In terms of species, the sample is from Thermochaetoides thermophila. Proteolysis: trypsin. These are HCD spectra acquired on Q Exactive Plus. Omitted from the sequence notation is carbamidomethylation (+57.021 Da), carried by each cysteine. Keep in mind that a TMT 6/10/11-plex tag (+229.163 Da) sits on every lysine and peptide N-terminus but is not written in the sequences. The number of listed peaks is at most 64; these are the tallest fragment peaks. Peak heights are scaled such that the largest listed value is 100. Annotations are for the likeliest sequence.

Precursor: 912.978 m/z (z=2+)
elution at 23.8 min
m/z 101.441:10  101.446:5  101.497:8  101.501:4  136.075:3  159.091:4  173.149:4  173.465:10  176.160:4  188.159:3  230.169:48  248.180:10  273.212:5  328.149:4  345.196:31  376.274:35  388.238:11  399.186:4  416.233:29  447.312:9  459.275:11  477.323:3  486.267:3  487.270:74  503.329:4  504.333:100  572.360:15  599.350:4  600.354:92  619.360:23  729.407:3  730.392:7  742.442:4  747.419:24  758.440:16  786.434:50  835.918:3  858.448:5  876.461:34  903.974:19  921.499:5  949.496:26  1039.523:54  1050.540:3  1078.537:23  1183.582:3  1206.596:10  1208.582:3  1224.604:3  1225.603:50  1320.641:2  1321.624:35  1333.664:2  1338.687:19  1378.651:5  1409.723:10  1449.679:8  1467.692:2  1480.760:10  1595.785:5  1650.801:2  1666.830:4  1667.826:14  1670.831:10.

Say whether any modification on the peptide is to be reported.
Negative.

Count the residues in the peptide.
12 residues.

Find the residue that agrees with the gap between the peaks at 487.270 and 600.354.
That is a gap of 113.084, so it matches leucine or isoleucine (L/I) (residue mass 113.084).

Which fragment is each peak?
y1 +K (376.274) | y2 +A (447.312) | y3 +G (504.333) | y4 +D (619.360) | y5 +Q (747.419) | y6 +E (876.461) | y7 +Y (1039.523) | y8 +W (1225.603) | y9 +L (1338.687) | y10 +A (1409.723) | y11 +A (1480.760) | b1 +D (345.196) | b2 +A (416.233) | b3 +A (487.270) | b4 +L (600.354) | b5 +W (786.434) | b6 +Y (949.496) | b7 +E (1078.537) | b8 +Q (1206.596) | b9 +D (1321.624) | b10 +G (1378.651) | b11 +A (1449.679) | y5-H2O (729.407) | y5-NH3 (730.392) | y6-H2O (858.448) | y8-NH3 (1208.582) | a2 (388.238) | a3 (459.275) | a4 (572.360) | a5 (758.440) | a6 (921.499) | a7 (1050.540) | parent-H2O^2 (903.974) | immonium Y (136.075) | immonium W (159.091) | intact tag (230.169)

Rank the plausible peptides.
DAALWYEQDGAK, firm, 99%

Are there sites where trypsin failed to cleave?
No site was missed.

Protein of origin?
Vesicular-fusion protein sec17-like protein (CTHT_0008760, G0S051, Chaetomium thermophilum), residues 142 to 153.

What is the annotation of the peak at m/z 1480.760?
What appears at m/z 1480.760 is y11, namely the last 11 residues (AALWYEQDGAK), charge 1+.